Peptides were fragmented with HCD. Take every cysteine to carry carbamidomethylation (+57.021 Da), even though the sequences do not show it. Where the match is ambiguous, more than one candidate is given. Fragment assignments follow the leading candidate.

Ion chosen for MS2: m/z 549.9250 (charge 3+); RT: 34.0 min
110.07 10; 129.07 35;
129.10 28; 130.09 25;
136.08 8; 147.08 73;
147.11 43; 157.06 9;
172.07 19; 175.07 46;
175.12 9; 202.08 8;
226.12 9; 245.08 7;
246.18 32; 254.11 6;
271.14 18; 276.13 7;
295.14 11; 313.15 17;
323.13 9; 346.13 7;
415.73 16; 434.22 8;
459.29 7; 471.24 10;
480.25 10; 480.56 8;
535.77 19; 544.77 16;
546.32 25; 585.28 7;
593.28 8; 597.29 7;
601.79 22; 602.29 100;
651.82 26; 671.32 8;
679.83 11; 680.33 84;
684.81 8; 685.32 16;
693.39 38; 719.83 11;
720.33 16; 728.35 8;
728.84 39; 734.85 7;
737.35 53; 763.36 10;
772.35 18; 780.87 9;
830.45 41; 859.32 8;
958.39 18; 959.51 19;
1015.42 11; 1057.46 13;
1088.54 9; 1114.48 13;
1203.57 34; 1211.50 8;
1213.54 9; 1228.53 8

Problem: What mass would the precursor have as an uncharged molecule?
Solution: 1646.753 Da, calculated as (m/z − 1.00728) × 3.

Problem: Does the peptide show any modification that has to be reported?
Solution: Yes, as follows: deamidation on Q7.

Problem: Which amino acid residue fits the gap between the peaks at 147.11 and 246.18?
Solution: The two peaks differ by 99.07; this matches valine (V), residue mass 99.07.

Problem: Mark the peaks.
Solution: {"147.11": "y1+", "246.18": "y2+", "459.29": "y4+", "546.32": "y5+", "693.39": "y6+", "830.45": "y7+", "415.73": "y7++", "480.25": "y8++", "1088.54": "y9+", "544.77": "y9++", "1203.57": "y10+", "602.29": "y10++", "651.82": "y11++", "680.33": "y12++", "737.35": "y13++", "780.87": "y14++", "175.07": "b2+", "346.13": "b4+", "129.10": "y1-H2O+", "130.09": "y1-NH3+", "471.24": "y8-H2O++", "535.77": "y9-H2O++", "593.28": "y10-H2O++", "671.32": "y12-H2O++", "728.35": "y13-H2O++", "728.84": "y13-NH3++", "772.35": "y14-NH3++", "157.06": "b2-H2O+", "147.08": "a2+", "172.07": "int. NG", "202.08": "int. SN", "245.08": "int. DQ(+0.98)", "271.14": "int. NGV", "110.07": "immonium H"}

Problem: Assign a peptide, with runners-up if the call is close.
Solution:
1. SSNGVDQ(+0.98)EHFSNVVK	0.99

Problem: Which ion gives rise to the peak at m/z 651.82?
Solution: What appears at m/z 651.82 is y11++, namely the last 11 residues (VDQEHFSNVVK), charge 2+.

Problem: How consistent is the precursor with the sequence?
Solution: The theoretical value, m/z 549.9252, yields a relative error of -0.3 ppm.